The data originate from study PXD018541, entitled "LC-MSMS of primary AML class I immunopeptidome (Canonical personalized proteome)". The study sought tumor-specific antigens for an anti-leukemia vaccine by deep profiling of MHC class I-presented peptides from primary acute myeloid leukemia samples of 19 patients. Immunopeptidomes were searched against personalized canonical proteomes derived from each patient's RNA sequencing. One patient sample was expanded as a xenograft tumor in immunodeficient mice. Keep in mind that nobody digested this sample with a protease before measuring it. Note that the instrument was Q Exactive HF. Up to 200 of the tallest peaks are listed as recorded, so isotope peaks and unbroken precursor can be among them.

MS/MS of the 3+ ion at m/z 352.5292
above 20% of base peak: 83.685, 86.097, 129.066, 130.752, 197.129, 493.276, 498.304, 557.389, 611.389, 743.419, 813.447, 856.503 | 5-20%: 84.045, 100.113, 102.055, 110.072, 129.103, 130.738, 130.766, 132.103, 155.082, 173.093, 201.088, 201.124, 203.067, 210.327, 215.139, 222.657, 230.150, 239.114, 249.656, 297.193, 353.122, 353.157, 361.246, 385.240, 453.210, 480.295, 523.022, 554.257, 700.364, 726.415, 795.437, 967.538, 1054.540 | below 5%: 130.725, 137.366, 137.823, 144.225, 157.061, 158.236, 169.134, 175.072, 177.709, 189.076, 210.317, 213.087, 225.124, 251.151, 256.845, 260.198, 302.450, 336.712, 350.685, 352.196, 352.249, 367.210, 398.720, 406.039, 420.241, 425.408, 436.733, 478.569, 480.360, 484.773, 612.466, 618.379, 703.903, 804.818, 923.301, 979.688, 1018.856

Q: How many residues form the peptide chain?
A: 9 amino acid residues.

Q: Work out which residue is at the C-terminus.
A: Residue: leucine or isoleucine (L/I).

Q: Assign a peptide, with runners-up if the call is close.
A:
1. EISDIHTKL (firm, 99%)

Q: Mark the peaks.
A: [(84.045, "imm E-H2O"), (86.097, "imm L/I"), (102.055, "a(1)"), (110.072, "imm H"), (132.103, "y(1)"), (215.139, "a(2)"), (225.124, "b(2)-H2O"), (249.656, "y(4) 2+"), (260.198, "y(2)"), (297.193, "y(5)-H2O 2+"), (361.246, "y(3)"), (367.210, "int HTK"), (453.210, "int SDIH"), (480.295, "y(4)-H2O"), (498.304, "y(4)"), (611.389, "y(5)"), (726.415, "y(6)"), (795.437, "y(7)-H2O"), (813.447, "y(7)")]

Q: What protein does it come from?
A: Serine/threonine-protein kinase TBK1 (TBK1, Q9UHD2), residues 497 to 505.

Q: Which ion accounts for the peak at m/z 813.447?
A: The ion at m/z 813.447 is y(7), corresponding to the last 7 residues (SDIHTKL), charge 1+.

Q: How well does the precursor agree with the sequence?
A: Computed m/z 352.5292, giving -0.1 ppm error.

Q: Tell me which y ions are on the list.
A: y1, y2, y3, y4, y5, y6 and y7.